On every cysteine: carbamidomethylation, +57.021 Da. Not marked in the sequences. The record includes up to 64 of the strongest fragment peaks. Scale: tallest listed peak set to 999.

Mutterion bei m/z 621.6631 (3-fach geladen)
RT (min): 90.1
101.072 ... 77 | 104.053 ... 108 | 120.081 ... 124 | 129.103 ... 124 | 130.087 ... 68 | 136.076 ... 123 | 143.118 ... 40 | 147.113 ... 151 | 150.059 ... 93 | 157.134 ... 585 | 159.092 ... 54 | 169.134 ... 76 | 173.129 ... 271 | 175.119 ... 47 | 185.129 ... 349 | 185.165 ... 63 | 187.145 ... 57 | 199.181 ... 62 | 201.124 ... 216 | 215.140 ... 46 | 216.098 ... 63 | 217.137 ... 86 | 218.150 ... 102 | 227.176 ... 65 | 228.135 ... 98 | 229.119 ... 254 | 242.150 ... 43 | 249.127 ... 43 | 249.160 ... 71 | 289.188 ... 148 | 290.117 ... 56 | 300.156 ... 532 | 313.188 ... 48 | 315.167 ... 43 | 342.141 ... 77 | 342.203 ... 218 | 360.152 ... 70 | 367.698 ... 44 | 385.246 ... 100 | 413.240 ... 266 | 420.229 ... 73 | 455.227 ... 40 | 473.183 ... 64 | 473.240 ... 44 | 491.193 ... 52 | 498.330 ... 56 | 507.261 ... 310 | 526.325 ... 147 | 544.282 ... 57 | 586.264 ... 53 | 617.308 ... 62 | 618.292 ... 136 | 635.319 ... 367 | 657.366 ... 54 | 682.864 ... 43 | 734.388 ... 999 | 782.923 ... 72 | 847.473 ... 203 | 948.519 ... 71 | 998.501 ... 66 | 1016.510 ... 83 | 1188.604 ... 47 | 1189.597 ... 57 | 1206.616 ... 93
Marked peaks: 147.11: y1 +K, 218.15: y2 +A, 289.19: y3 +A, 420.23: y4 +M, 507.26: y5 +S, 635.32: y6 +Q, 734.39: y7 +V, 367.70: y7^2, 847.47: y8 +I, 948.52: y9 +T, 1206.62: y12 +GSN, 185.13: b2 +AL, 300.16: b3 +D, 413.24: b4 +L, 526.33: b5 +L, 657.37: b6 +M, 1016.51: b10, 129.10: y1-18, 130.09: y1-17, 201.12: y2-17, 617.31: y6-18, 618.29: y6-17, 1188.60: y12-18, 1189.60: y12-17, 998.50: b10-18, 157.13: a2, 385.25: a4, 498.33: a5, 187.15: internal TI-28, 199.18: internal LL-28, 215.14: internal TI, 216.10: internal NT, 227.18: internal LL, 228.14: internal VQ, 229.12: internal LD, 290.12: internal SMA, 315.17: internal VQS, 342.20: internal LDL, 360.15: internal GSNT, 473.24: internal DLLM, 101.07: Q immonium, 104.05: M immonium
Proposed sequence: ALDLLMGSNTIVQSMAAK - 99%
Modifications: none
Theoretical neutral mass: 1861.9642 Da
Matched intensity: 80%
Bond coverage: 14 of 17

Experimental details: This one is from Homo sapiens. Experimental condition: material: kidney tissue; method: LC-MS/MS, Q Exactive HF. The proteins had been digested by trypsin. Fragmentation mode: HCD.